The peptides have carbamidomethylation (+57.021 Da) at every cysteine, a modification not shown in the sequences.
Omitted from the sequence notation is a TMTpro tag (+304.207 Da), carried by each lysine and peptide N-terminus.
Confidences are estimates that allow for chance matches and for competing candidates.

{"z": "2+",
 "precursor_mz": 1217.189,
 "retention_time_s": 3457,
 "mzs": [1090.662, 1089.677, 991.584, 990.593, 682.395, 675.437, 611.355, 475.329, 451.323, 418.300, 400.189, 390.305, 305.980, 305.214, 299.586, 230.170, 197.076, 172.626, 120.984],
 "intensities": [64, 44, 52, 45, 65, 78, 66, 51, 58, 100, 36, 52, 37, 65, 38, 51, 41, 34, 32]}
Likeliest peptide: IGLSVSEVISGYEIACK [probable]
Modifications: only the fixed ones; Chemical formula: C96[13C]14H183N21[15N]4O33S; Calculated mass: 2432.3482 Da; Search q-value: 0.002; Measured neutral mass: 2432.363 Da
Annotation:
418.300 → b1
675.437 → b4
611.355 → y2
682.395 → y3
305.214 → tag ion
451.323 → y1
390.305 → a1
475.329 → b2
990.593 → b7
1089.677 → b8

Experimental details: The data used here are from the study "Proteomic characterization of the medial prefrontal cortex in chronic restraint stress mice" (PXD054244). Organism of origin: Mus musculus. The sample: material: medial prefrontal cortex. Proteins were digested with trypsin. Measurements were performed with Orbitrap Fusion Lumos as the instrument.